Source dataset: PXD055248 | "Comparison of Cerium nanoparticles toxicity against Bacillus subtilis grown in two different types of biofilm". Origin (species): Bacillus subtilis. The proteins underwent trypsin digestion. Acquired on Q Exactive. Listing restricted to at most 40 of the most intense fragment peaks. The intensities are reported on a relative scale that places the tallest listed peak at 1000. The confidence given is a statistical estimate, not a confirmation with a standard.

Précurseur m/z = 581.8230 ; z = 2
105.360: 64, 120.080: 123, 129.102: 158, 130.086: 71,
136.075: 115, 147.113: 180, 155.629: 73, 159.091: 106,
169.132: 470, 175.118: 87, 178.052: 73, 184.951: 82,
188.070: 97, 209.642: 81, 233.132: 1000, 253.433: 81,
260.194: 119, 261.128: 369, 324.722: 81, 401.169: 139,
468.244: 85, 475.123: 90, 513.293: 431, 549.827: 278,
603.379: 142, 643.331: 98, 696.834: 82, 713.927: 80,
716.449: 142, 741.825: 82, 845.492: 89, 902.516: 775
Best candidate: M[Oxidation]LGEIETLLK 99%
Modifications: oxidation on M1
Formula: C51H91N11O17S
Monoisotopic mass: 1161.6315 Da
Mass error: -0.1 ppm
Intensity explained: 51%
Observed mass: 1161.631 Da
Order not shown by the fragments: M1-L2, E6-L8
Peaks accounted for:
105.360: 64 [n/a], 120.080: 123 [n/a], 129.102: 158 [y1-H2O], 130.086: 71 [y1-NH3],
136.075: 115 [n/a], 147.113: 180 [y1], 155.629: 73 [n/a], 159.091: 106 [n/a],
169.132: 470 [n/a], 175.118: 87 [n/a], 178.052: 73 [n/a], 184.951: 82 [n/a],
188.070: 97 [n/a], 209.642: 81 [n/a], 233.132: 1000 [a2], 253.433: 81 [n/a],
260.194: 119 [y2], 261.128: 369 [b2], 324.722: 81 [n/a], 401.169: 139 [n/a],
468.244: 85 [n/a], 475.123: 90 [n/a], 513.293: 431 [n/a], 549.827: 278 [n/a],
603.379: 142 [y5], 643.331: 98 [n/a], 696.834: 82 [n/a], 713.927: 80 [n/a],
716.449: 142 [y6], 741.825: 82 [n/a], 845.492: 89 [y7], 902.516: 775 [y8]